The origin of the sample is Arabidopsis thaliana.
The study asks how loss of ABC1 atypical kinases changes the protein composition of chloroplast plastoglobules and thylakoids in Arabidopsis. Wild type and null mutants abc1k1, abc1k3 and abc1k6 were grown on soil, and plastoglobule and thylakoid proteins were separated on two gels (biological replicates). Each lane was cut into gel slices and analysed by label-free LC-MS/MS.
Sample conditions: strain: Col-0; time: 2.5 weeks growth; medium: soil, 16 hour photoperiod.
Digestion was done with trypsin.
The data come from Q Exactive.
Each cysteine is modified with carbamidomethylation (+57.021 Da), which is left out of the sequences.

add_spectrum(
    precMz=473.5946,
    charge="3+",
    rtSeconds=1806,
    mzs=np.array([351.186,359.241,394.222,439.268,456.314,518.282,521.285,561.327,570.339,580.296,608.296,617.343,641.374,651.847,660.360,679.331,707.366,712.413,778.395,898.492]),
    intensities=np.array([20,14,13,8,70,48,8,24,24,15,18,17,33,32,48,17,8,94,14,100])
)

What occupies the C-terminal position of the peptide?
Residue: arginine (R).

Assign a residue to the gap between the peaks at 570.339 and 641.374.
The difference is 71.035, which corresponds to alanine (A), residue mass 71.037.

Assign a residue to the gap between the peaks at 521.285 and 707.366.
Difference 186.081, in line with tryptophan (W) (residue mass 186.079).

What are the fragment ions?
m/z 359.241: y3
m/z 570.339: y5
m/z 641.374: y6
m/z 712.413: y7
m/z 898.492: y8
m/z 518.282: y9++
m/z 660.360: y12++
m/z 521.285: b5
m/z 707.366: b6
m/z 439.268: y4-NH3
m/z 651.847: y12-NH3++

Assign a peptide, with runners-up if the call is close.
VAVNHWAANPLAR
Estimated probability: 99%

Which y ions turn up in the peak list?
y3, y5, y6, y7, y8, y9 and y12.